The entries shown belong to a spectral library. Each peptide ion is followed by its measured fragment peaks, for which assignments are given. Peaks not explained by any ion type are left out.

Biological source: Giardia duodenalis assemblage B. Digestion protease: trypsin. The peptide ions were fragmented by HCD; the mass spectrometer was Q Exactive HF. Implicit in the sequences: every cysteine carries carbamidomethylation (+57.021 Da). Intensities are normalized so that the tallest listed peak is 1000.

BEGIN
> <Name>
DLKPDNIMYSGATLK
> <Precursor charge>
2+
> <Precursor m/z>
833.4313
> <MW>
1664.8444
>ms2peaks
129.102[1000] y1-H2O
130.086[57] y1-NH3
136.076[85] immonium Y
147.113[112] y1
201.123[87] a2
576.335[55] y6
617.794[62] b11++
719.375[97] y13++
739.396[48] y7
870.439[89] y8
1234.581[115] b11
1309.642[461] y12
END
Confidence in the match: 98%

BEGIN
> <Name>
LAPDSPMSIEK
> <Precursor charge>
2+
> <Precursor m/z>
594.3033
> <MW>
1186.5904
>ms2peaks
84.045[74] immonium E-H2O
84.081[179] immonium K-NH3
86.097[1000] immonium L/I
102.055[97] immonium E
104.053[119] immonium M
129.102[357] y1-H2O
130.087[140] y1-NH3
147.113[233] y1
157.133[316] a2
185.129[184] b2
300.120[158] internal PDS
476.270[74] y4
493.240[140] y9-H2O++
502.242[527] y9++
704.362[238] y6
773.387[59] y7-H2O
791.396[297] y7
906.426[200] y8
1003.470[183] y9
END
Confidence in the match: 98%

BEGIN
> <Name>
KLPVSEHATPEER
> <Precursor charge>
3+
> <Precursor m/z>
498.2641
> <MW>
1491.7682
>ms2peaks
110.072[242] immonium H
169.133[246] internal PV-CO
175.119[254] y1
197.129[163] internal PV
211.144[63] b4-NH3++
224.176[109] b2-H2O
225.159[74] b2-NH3
242.187[109] b2
284.161[62] internal PVS
304.161[294] y2
354.139[77] internal SEH
396.223[59] b7++
413.203[105] internal PVSE
417.871[83] y11+++
420.202[206] y7++
528.244[243] y9++
530.257[328] y4
550.259[129] internal PVSEH
577.775[114] y10++
617.298[237] y11-H2O++
621.295[64] internal PVSEHA
626.301[1000] y11++
631.302[251] y5
682.841[102] y12++
702.341[352] y6
839.404[216] y7
968.439[66] y8
1055.480[195] y9
END
Confidence in the match: 99%

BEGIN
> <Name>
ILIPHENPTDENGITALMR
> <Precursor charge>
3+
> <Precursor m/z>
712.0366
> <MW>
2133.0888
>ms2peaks
171.113[53] internal GI
175.119[159] y1
199.180[552] a2
227.175[696] b2
235.119[192] internal PH
267.108[43] internal HE
306.159[88] y2
364.159[64] internal PHE
419.243[97] y3
478.203[190] internal PHEN
490.281[205] y4
591.328[1000] y5
676.301[42] internal PHENPT
704.409[164] y6
715.847[61] b13++
761.432[341] y7
817.458[162] b7
849.400[84] y15++
858.458[49] y8-NH3
875.475[240] y8
888.917[62] y16-H2O++
889.407[117] y16-NH3++
897.924[172] y16++
945.960[67] y17-NH3++
954.461[59] y17++
986.513[64] y9-H2O
987.497[68] y9-NH3
1004.515[111] y9
1102.515[63] y10-NH3
1119.545[189] y10
1130.590[83] b10
1259.623[45] b11
1300.609[55] y12-NH3
1317.644[125] y12
1430.696[74] b13
1431.688[89] y13
END
Confidence in the match: 99%